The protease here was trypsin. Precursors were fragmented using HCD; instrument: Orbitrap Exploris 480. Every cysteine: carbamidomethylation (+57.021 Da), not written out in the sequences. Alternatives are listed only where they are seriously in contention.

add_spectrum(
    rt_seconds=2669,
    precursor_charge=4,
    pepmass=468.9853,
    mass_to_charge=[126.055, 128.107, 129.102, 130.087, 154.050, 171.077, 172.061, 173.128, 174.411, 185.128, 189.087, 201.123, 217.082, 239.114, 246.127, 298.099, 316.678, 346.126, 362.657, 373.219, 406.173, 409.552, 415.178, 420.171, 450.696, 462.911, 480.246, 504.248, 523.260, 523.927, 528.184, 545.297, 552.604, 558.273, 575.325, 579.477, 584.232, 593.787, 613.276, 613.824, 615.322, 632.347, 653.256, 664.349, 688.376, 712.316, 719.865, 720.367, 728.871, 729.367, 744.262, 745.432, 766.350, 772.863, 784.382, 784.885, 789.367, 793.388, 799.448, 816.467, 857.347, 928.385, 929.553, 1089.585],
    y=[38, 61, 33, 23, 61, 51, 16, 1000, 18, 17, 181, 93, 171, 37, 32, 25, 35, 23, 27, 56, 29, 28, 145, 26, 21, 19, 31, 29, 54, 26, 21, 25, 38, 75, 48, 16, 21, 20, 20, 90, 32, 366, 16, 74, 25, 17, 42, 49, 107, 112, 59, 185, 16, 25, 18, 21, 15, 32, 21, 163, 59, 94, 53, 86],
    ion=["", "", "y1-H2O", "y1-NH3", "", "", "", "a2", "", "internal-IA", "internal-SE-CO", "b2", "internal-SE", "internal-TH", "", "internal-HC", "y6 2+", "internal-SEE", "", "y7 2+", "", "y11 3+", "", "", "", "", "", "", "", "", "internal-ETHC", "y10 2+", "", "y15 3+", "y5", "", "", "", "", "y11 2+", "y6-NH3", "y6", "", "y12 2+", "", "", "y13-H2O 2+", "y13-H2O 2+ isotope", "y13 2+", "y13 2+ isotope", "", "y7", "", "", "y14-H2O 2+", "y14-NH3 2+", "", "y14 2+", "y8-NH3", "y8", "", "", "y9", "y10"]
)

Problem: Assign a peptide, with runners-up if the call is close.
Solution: SISEETHCIALGTRNGK 99%

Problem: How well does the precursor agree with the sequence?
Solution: Compared with the calculated m/z (468.9863), the error amounts to -2.1 ppm.

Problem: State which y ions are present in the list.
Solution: y5, y6, y7, y8, y9, y10, y11, y12, y13, y14 and y15.

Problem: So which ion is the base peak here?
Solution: m/z 173.128 represents a2, namely the first 2 residues (SI), charge 1+, minus CO.

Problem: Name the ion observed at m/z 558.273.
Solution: The ion y15 3+ gives the peak at m/z 558.273; it corresponds to the last 15 residues (SEETHCIALGTRNGK), charge 3+.